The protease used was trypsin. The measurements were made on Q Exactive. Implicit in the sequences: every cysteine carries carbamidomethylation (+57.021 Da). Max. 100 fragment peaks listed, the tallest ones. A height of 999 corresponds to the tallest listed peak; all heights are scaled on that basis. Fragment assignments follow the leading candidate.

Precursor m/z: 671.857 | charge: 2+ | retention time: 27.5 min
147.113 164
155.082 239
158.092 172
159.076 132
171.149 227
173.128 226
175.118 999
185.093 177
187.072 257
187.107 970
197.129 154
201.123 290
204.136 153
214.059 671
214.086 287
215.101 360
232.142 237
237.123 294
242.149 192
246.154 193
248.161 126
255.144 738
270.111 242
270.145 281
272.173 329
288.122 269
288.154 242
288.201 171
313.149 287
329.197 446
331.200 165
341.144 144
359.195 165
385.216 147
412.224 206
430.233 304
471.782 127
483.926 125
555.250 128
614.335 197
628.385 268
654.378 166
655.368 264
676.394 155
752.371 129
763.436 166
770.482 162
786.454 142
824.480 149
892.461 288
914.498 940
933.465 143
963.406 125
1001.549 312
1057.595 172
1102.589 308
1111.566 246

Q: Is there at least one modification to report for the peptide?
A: No, none to report.

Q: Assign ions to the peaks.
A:
y1 +R	175.118
y2 +G	232.142
y3 +P	329.197
y9 2+	471.782
y10 +D	1057.595
y12 2+ +VA	614.335
b2 +DV	215.101
b11	1111.566
y1-NH3	158.092
y8-NH3	824.480
b6-H2O	555.250
a2	187.107
int ADT-H2O	270.111
int ADT	288.122

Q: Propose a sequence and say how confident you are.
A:
* DVADTATALRPGR (99%)

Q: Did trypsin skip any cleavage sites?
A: Zero missed sites.

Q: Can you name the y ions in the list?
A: y1, y2, y3, y9, y10 and y12.

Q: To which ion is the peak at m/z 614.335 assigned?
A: At m/z 614.335: y12 2+, corresponding to the last 12 residues (VADTATALRPGR), charge 2+.

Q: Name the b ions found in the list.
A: b2 and b11.